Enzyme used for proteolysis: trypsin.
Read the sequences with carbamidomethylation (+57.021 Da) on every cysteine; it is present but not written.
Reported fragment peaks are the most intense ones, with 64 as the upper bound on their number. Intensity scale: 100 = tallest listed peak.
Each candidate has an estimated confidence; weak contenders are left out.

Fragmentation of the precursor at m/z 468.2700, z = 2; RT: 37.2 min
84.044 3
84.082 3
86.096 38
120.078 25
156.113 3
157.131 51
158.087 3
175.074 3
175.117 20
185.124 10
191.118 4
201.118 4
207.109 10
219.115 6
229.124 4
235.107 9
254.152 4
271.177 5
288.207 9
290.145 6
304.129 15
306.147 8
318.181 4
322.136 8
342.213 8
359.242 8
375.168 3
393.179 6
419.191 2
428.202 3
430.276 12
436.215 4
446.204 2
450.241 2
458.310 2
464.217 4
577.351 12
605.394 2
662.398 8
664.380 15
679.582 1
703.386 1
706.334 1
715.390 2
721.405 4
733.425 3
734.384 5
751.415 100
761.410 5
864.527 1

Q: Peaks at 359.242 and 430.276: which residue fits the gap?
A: The gap amounts to 71.034; the matching residue is alanine (A) at residue mass 71.037.

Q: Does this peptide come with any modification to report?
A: No, none.

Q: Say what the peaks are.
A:
| m/z | ion |
|---|---|
| 86.096 | imm(L/I) |
| 120.078 | imm(F) |
| 157.131 | a2 |
| 158.087 | y1-NH3 |
| 175.074 | internal-SS |
| 175.117 | y1 |
| 185.124 | b2 |
| 191.118 | internal-FA-CO |
| 219.115 | internal-FA |
| 235.107 | internal-SF |
| 254.152 | b3-H2O |
| 271.177 | y2-NH3 |
| 288.207 | y2 |
| 304.129 | internal-SSF-H2O |
| 306.147 | internal-SFA |
| 322.136 | internal-SSF |
| 342.213 | y3-NH3 |
| 359.242 | y3 |
| 393.179 | internal-SSFA |
| 430.276 | y4 |
| 577.351 | y5 |
| 664.380 | y6 |
| 733.425 | y7-H2O |
| 734.384 | y7-NH3 |
| 751.415 | y7 |
| 761.410 | b8 |
| 864.527 | y8 |

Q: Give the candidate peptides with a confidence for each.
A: AISSFAALR [0.99]